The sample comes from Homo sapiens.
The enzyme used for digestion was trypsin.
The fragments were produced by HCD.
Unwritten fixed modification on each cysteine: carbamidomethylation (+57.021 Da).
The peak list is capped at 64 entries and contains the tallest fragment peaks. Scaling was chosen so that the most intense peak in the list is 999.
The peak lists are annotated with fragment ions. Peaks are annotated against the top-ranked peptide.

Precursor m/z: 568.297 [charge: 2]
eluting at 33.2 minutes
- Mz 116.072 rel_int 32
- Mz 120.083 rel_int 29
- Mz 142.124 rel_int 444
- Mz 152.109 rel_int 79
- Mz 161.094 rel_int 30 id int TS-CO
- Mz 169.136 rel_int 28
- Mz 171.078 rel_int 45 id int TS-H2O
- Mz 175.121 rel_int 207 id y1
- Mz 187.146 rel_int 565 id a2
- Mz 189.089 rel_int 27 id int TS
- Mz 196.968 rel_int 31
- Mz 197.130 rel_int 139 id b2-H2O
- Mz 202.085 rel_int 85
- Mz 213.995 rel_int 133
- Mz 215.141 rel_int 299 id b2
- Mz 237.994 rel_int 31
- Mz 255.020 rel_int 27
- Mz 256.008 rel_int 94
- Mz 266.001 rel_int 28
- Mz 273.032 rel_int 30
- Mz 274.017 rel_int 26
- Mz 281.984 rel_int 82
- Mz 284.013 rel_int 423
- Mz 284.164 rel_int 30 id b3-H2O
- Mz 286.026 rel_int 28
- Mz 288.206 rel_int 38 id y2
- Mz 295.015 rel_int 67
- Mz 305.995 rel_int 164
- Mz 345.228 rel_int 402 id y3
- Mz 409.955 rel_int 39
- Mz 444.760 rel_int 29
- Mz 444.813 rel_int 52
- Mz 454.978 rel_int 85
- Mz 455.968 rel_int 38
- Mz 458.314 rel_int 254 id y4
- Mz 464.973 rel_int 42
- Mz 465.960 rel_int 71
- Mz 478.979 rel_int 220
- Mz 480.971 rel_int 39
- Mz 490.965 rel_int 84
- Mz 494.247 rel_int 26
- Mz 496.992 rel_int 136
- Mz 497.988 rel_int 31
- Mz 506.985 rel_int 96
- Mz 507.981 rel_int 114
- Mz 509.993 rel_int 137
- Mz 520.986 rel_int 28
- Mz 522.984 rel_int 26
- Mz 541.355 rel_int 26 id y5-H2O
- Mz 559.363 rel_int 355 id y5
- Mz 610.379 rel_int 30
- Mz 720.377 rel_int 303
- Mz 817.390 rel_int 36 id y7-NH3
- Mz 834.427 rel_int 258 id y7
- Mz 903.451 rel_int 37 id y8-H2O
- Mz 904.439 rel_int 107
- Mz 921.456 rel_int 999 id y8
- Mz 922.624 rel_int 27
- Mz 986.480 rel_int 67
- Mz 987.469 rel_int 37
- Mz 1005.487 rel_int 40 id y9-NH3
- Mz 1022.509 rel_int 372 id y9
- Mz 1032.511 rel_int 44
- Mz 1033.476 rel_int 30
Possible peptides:
- ITSN(deam)CTIGLR [almost certain, 99%]
Monoisotopic mass: 1134.5703 Da
Share of listed intensity explained: 52%
Cleavages seen: 8 of 9
Measured neutral mass: 1134.579 Da